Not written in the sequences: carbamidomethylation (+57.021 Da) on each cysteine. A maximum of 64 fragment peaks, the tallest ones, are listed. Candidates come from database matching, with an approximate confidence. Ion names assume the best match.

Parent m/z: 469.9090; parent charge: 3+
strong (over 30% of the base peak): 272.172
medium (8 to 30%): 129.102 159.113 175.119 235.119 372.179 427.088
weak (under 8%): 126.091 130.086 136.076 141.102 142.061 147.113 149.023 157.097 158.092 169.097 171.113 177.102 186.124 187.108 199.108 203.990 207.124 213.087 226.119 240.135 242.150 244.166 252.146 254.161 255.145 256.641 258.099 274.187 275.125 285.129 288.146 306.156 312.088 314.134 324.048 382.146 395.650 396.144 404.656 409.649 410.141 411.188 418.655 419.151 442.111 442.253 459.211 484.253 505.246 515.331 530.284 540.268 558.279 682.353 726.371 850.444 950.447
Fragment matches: 175.119 y1 +R | 272.172 y2 +P | 484.253 y4 +PN(deam) | 682.353 y6 +PT | 850.444 y8 +PA | 187.108 b2 +VS | 558.279 b5 +PHH | 726.371 b7 +PA | 158.092 y1-NH3 | 254.161 y2-H2O | 255.145 y2-NH3 | 169.097 b2-H2O | 540.268 b5-H2O | 159.113 a2 | 530.284 a5 | 171.113 internal-PT-CO | 199.108 internal-PT | 207.124 internal-PH-CO | 213.087 internal-PN(deam) | 235.119 internal-PH | 275.125 internal-HH | 306.156 internal-HPA | 314.134 internal-TPN(deam) | 372.179 internal-PHH | 411.188 internal-PTPN(deam) | 459.211 internal-SPHH
What it could be:
* VSPHHPAPTPN(deam)PR [very high]
Elemental formula: C62H94N20O18
Calculated mass: 1406.7055 Da
Error: -0.2 ppm
Share of listed intensity explained: 64%
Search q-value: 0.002
Source protein: Runt-related transcription factor 1 (RUNX1, Q01196)
Species: Homo sapiens
Measured neutral mass: 1406.705 Da
Order not shown by the fragments: V1-S2, P3-H5, P6-A7, P8-T9, P10-N11

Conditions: Organism: Homo sapiens. Experimental condition: strain: HEK293T expressing RUNX1-Clu-Myc; genotype: overexpression of RUNX1-Clu-Myc; treatment: MG132 then Lanatoside C; dose: MG132 5 µM; time: MG132 1 h, then Lanatoside C 6 h. Enzymatic digestion was performed using trypsin. The fragmentation method was HCD, and the measurements were made on Orbitrap Fusion Lumos.